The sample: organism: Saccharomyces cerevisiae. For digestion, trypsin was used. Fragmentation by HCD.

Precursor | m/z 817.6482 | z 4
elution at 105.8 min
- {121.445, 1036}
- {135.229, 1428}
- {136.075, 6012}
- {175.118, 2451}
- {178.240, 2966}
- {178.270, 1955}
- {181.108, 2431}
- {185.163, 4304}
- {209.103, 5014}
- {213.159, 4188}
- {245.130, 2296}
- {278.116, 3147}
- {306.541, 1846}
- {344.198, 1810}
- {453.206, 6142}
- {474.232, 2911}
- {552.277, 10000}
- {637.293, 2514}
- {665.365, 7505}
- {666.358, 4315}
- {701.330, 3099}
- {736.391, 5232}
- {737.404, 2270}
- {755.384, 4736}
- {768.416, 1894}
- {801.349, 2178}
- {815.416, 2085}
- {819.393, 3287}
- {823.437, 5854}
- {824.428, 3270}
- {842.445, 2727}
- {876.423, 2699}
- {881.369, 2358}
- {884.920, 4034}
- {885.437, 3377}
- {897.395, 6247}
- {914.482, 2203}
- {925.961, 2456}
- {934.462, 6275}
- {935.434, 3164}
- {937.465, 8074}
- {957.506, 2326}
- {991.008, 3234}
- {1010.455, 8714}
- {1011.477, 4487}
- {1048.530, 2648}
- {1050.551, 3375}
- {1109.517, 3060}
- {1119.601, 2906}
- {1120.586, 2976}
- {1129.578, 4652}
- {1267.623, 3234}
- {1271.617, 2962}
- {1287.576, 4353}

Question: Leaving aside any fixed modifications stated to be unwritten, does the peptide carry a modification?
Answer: Yes, this peptide carries oxidation on M4.

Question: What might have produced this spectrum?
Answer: HAPM(+15.99)ISDEIYNIVMENKDTLNSAIVYDR 99%

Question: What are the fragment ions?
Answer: 175.118 y1; 453.206 y3; 552.277 y4; 665.365 y5; 736.391 y6; 823.437 y7; 937.465 y8; 1050.551 y9; 884.920 y15++; 934.462 y16++; 991.008 y17++; 1129.578 y19++; 209.103 b2; 897.395 b8; 1010.455 b9; 1287.576 b11; 1109.517 b19++; 876.423 y15-NH3++; 925.961 y16-NH3++; 181.108 a2; 185.163 internal IV-CO; 213.159 internal IV; 344.198 internal IVM; 136.075 imm(Y)

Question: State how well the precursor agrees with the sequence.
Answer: By calculation the m/z is 817.6470, which means an error of +1.5 ppm.